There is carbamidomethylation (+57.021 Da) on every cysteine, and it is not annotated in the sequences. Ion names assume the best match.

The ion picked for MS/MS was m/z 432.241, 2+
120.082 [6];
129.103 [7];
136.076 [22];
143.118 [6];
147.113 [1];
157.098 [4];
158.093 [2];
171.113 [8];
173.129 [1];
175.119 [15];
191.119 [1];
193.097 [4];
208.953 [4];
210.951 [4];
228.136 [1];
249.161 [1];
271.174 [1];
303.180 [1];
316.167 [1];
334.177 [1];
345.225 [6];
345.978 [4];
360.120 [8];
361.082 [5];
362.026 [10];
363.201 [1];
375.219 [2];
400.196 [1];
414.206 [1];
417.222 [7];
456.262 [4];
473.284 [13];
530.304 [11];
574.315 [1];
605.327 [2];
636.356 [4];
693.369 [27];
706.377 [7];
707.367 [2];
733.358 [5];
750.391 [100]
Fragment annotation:
- 750.391: y7
- 693.369: y6
- 136.076: Y immonium
- 175.119: y1
- 473.284: y4
- 171.113: b2
- 345.225: y3
- 143.118: a2
- 733.358: y7-NH3
- 456.262: y4-NH3
- 158.093: y1-NH3
- 228.136: b3
- 271.174: y2-NH3
Suggested sequence: IGGYQGLR
ID confidence: secure
PTMs: none; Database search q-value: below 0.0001; Organism: Brucella abortus; Measured neutral mass: 862.467 Da

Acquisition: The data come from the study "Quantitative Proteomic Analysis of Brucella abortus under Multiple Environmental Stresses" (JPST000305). Taxon: Brucella abortus. The sample: strain: 104-M; material: cells. Protein cleavage by trypsin. The peptides were measured on Q Exactive.